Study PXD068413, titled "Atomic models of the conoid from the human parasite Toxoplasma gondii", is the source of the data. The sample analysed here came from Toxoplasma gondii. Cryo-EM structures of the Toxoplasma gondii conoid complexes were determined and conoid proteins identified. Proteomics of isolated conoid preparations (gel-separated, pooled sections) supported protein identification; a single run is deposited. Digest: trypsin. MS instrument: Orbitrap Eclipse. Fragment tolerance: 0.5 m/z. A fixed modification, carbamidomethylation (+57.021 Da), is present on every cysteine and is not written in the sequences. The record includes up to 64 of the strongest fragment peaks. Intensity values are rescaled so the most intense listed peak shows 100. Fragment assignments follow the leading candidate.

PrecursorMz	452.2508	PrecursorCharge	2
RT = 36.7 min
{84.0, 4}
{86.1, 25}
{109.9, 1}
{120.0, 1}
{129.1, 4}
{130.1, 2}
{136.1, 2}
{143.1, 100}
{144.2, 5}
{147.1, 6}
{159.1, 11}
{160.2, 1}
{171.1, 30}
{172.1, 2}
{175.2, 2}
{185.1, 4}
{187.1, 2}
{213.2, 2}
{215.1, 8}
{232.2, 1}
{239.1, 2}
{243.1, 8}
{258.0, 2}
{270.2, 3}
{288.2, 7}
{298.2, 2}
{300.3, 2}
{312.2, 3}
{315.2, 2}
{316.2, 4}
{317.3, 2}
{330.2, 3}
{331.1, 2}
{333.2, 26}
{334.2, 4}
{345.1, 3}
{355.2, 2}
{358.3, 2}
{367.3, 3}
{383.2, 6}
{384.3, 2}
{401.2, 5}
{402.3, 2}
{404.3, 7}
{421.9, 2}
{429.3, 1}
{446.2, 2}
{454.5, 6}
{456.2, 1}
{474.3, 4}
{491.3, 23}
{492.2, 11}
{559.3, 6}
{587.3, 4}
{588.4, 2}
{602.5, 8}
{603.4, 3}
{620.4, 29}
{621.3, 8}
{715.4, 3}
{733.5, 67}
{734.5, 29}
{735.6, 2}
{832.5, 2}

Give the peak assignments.
y1 +K: 147.1
y2 +W: 333.2
y3 +A: 404.3
y4 +S: 491.3
y5 +E: 620.4
y6 +L: 733.5
y6(2+): 367.3
b2 +AV: 171.1
y1-H2O: 129.1
y2-NH3: 316.2
y4-NH3: 474.3
y6-H2O: 715.4
a2: 143.1
imm. L/I: 86.1
imm. W: 159.1
y5+i: 621.3
y6+i: 734.5

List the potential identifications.
AVLESAWK
Certainty: high, 99%
Alternative assignments: n/a

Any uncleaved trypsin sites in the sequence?
No site was missed.